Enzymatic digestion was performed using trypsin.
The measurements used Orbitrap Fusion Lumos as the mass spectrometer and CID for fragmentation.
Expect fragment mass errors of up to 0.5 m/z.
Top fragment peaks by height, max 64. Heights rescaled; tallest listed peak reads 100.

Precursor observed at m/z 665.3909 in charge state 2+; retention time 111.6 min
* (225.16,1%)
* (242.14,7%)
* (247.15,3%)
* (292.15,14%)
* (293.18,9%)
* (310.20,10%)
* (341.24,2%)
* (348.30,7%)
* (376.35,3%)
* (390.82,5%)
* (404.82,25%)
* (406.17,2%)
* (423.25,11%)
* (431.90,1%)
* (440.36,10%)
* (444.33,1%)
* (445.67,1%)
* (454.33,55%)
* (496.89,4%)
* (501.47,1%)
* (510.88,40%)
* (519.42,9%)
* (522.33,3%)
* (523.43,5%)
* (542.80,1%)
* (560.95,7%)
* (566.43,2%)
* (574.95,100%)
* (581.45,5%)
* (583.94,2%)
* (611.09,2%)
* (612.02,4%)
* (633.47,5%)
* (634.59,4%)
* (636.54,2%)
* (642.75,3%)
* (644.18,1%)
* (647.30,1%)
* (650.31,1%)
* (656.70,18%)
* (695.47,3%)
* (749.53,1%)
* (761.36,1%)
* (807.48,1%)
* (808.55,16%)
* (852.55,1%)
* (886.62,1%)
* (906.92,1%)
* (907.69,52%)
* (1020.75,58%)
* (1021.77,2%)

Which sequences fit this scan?
(tmt)-TLHNLVIQY (0.99)

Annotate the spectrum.
292.15 = y2-H2O | 310.20 = y2 | 348.30 = b4 2+ | 404.82 = b5 2+ | 423.25 = y3 | 454.33 = b6 2+ | 510.88 = b7 2+ | 522.33 = y4 | 574.95 = b8 2+ | 581.45 = b3 | 656.70 = p-H2O 2+ | 695.47 = b4 | 808.55 = b5 | 907.69 = b6 | 1020.75 = b7 | 1021.77 = b7 isotope